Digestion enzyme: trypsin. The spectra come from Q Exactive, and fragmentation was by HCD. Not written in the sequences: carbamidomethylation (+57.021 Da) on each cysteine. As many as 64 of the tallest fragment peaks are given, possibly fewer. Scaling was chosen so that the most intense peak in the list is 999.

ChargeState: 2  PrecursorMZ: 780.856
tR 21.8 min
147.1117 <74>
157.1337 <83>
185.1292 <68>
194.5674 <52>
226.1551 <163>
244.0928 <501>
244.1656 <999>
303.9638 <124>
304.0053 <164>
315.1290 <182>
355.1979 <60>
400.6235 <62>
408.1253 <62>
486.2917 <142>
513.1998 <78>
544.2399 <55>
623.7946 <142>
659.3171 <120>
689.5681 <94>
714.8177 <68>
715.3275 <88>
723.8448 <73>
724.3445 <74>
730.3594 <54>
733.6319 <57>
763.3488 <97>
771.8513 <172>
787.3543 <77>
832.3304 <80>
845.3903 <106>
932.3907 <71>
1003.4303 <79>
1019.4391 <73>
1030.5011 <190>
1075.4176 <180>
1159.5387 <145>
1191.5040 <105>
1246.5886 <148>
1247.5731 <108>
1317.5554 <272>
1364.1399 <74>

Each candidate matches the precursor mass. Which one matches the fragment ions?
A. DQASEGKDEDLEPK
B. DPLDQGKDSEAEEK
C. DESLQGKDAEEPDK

Option A.

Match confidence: almost certain, 99%
Fragment matches: 147.1117 y1; 226.1551 y2-H2O; 244.0928 b2; 244.1656 y2; 315.1290 b3; 355.1979 y3-H2O; 486.2917 y4; 513.1998 b5-H2O; 623.7946 y11^2+; 659.3171 y12^2+; 714.8177 y13-NH3^2+; 730.3594 y6; 771.8513 parent-H2O^2+; 845.3903 y7; 1030.5011 y9; 1075.4176 b10; 1159.5387 y10; 1246.5886 y11; 1317.5554 b12